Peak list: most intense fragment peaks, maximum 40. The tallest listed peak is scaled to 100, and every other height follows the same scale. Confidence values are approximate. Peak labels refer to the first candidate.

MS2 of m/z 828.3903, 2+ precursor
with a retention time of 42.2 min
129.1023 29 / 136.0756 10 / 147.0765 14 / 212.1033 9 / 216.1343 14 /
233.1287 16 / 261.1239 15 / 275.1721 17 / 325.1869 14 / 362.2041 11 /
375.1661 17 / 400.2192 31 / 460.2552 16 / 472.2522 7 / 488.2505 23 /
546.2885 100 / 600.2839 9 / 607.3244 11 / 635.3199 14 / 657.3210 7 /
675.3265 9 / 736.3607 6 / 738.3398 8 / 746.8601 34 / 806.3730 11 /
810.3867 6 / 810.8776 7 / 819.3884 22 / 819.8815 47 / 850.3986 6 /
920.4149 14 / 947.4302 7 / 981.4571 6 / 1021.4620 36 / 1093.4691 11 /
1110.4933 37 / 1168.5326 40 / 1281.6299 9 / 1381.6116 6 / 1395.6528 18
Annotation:
* 147.08 = y1
* 275.17 = y2
* 362.20 = y3
* 546.29 = y5
* 675.33 = y6
* 806.37 = y7
* 920.41 = y8
* 1021.46 = y9
* 1168.53 = y10
* 1395.65 = y12
* 746.86 = y13²⁺
* 261.12 = b2
* 375.17 = b3
* 488.25 = b4
* 635.32 = b5
* 736.36 = b6
* 981.46 = b8
* 1110.49 = b9
* 1381.61 = b12
* 657.32 = y6-H2O
* 738.34 = y13-NH3²⁺
* 1093.47 = b9-NH3
* 233.13 = a2
* 460.26 = a4
* 607.32 = a5
* 819.39 = prec-H2O²⁺
* 819.88 = prec-NH3²⁺
* 212.10 = int PN
* 216.13 = int SK
* 325.19 = int PNL
* 400.22 = int PSSK
* 472.25 = int PNLF
* 136.08 = imm(Y)
Peptide: YPNLFTNMEPSSKQ, probability 99%
PTMs: none
Chemical formula: C73H110N18O24S
Calculated monoisotopic mass: 1654.7661 Da
Precursor mass error: -0.0 ppm
Cleavages seen: 12 of 13
Precursor neutral mass: 1654.766 Da

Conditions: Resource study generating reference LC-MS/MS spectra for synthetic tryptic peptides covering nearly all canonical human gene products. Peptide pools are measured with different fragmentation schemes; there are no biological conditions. The peptide ions were fragmented by HCD. The peptides are synthetic standards.